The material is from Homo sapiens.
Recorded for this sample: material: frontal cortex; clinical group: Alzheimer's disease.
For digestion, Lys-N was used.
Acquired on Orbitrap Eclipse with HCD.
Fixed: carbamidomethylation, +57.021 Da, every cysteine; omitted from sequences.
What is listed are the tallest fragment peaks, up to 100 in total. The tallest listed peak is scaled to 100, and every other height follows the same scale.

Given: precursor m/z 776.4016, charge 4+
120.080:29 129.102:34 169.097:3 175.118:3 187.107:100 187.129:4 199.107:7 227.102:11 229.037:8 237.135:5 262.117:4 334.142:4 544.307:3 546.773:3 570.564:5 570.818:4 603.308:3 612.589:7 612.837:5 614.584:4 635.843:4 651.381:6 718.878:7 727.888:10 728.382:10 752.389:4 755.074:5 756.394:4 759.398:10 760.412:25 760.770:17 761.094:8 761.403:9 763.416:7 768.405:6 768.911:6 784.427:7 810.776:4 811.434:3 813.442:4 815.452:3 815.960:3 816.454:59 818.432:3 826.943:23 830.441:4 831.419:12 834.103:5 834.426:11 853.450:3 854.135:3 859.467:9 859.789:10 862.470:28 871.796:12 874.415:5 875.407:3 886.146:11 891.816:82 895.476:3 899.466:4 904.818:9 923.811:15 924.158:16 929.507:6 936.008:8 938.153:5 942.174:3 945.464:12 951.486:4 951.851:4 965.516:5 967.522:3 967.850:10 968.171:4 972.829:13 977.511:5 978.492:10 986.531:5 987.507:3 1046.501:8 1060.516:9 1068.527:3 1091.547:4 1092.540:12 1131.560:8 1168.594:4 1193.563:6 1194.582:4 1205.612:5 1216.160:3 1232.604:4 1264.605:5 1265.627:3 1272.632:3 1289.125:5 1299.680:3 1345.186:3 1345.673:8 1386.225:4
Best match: KVLENAEGARTTPSVVAFTADGERLVGM[+15.9949]PA
Confidence: 0.90
Mods: oxidation on M28 | Elemental formula: C133H220N38O45S | Share of listed intensity explained: 37% | Observed mass: 3101.577 Da | Residues whose order the peaks leave open: K1-E7, G8-T12, P13-S14, G22-R24, P29-A30
Peaks accounted for:
y2	187.11
y3	334.14
y6	603.31
y9	945.46
y10	1060.52
y11	1131.56
y12	1232.60
b7	784.43
b12(2+)	635.84
b14(2+)	727.89
b16(2+)	826.94
b17(2+)	862.47
b18(2+)	936.01
b19(2+)	986.53
b24(3+)	834.10
b25(3+)	871.80
b26(3+)	904.82
b27(3+)	923.81
b28(3+)	972.83
y2-H2O	169.10
y12-CH4SO	1168.59
b14-H2O(2+)	718.88
b15-H2O(2+)	768.41
b15-NH3(2+)	768.91
b16-NH3(2+)	818.43
b17-H2O(2+)	853.45
b19-H2O(2+)	977.51
immonium F	120.08
Probable co-eluting peptide: KSQSLTNAFNLPEPAPPRPSLSQDEVKAETIRSLR [z=5] - y1 175.12, b5 544.31, b7 759.40, b8 830.44, b10 1091.55